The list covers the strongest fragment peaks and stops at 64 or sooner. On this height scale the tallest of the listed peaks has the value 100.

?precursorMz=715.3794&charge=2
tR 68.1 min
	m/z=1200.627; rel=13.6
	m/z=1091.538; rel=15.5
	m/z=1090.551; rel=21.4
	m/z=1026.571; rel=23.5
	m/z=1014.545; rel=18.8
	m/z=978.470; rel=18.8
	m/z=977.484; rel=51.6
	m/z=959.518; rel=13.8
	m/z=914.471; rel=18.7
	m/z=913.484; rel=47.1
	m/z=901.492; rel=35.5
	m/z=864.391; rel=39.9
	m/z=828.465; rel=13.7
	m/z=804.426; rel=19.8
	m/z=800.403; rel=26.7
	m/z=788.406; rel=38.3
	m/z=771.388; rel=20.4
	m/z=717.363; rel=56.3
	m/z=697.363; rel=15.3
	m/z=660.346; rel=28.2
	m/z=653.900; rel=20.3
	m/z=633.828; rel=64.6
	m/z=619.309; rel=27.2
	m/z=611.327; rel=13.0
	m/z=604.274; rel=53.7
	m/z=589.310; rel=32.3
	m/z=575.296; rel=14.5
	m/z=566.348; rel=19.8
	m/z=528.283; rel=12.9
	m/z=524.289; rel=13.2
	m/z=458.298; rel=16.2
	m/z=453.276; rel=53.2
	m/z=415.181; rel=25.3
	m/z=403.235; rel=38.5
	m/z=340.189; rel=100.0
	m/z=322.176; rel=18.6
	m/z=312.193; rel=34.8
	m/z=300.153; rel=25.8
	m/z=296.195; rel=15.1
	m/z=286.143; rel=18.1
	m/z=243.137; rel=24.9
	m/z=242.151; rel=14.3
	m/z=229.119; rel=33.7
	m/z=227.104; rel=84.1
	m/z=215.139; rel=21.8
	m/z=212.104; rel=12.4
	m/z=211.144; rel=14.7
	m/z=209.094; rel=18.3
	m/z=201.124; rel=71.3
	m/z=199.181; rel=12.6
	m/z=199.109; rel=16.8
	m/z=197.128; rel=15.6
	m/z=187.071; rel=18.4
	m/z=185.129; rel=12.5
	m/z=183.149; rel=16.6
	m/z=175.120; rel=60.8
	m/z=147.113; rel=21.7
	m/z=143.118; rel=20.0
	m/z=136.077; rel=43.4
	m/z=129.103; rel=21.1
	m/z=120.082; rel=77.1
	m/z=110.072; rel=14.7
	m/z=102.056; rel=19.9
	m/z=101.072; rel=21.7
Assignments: 101.072: imm. Q | 102.056: a_1 | 175.120: y_1 | 199.109: a_2 | 209.094: b_2-H2O | 227.104: b_2 | 312.193: a_3 | 322.176: b_3-H2O | 340.189: b_3 | 453.276: b_4 | 566.348: b_5 | 604.274: y_5 | 717.363: y_6 | 864.391: y_7 | 913.484: y_8-CH4SO | 977.484: y_8 | 1090.551: y_9
Likeliest peptide: [Formyl]-TPLLLM[Oxidation]LGQEDR
Certainty: strong
PTMs: formylation on the N-terminus and oxidation on M6
Molecular formula: C61H104N16O21S
Calculated mass: 1428.7283 Da
Share of listed intensity explained: 39%
Cleavages seen: 7 of 11
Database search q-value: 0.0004

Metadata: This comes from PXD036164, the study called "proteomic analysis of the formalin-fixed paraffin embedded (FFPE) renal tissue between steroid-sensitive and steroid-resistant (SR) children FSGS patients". Organism(s): Homo sapiens. Sample conditions: material: kidney biopsy, formalin-fixed paraffin-embedded; clinical group: focal segmental glomerulosclerosis (children). Protein cleavage by trypsin. The instrument was Q Exactive HF, and the fragmentation method was HCD.